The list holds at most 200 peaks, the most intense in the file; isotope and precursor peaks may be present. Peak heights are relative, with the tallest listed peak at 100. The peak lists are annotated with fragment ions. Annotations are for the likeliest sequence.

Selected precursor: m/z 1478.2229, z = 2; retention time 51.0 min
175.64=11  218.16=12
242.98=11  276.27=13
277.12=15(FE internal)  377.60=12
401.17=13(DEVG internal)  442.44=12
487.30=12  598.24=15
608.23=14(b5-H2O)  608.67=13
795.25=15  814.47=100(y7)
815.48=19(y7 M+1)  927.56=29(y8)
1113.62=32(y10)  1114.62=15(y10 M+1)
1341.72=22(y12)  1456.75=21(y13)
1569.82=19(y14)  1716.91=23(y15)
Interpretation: EGYFEVADGGTIFLDEVGELPLTTQVR
ID confidence: probable, 90%
Lower-ranked matches: none
Modified residues: none | Molecular formula: C133H203N31O45 | Precursor mass error: -8.0 ppm | Order taken from the database: E1-I12, E16-V17, G18-E19, P21-R27

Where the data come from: Sample organism: Flavobacterium johnsoniae UW101. The sample: strain: UW101; material: soluble fraction; extract: SDS-PAGE gel bands, trypsin digest. Proteolysis: trypsin. Analysis was carried out on Orbitrap Fusion Lumos.